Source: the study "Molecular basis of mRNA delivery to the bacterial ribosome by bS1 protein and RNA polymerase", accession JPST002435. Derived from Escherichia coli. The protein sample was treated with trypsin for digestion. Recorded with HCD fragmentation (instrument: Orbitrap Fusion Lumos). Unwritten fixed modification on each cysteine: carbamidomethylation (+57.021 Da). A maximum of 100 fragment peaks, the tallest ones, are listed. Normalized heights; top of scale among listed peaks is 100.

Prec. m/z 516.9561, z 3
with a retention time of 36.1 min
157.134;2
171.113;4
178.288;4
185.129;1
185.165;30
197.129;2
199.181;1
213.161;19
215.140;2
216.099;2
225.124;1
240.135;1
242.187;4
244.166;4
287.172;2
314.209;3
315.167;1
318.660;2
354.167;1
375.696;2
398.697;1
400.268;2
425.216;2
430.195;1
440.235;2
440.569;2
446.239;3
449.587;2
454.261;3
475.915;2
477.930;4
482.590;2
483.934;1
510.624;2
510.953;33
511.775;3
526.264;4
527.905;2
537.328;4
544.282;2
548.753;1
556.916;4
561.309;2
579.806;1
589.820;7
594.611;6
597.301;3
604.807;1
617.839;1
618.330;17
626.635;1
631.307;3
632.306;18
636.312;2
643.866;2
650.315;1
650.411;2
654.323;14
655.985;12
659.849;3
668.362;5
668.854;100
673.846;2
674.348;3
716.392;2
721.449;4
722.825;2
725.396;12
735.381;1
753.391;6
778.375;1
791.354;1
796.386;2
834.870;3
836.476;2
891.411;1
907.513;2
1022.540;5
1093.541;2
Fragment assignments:
ion	m/z
y2	244.166
y3	400.268
y4	537.328
y5	650.411
y6	721.449
y7	836.476
y8	907.513
y8++	454.261
y9	1022.540
y9++	511.775
y10++	561.309
y11++	589.820
y12++	618.330
y13++	668.854
y13+++	446.239
y14++	725.396
y14+++	483.934
b2	213.161
b3	314.209
y13-H2O++	659.849
y14-H2O++	716.392
a2	185.165
prec-H2O+++	510.953
internal AL-CO	157.134
internal AL	185.129
internal LT-H2O	197.129
internal LT	215.140
internal TGG	216.099
internal TGGV	315.167
Call: VLTGGVDAN(deam)ALHRPK (0.99)
Modifications: deamidation on N9
Molecular formula: C67H113N21O21
Theoretical neutral mass: 1547.8420 Da
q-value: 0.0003
Protein: Transcription termination factor Rho (rho, P0AG32)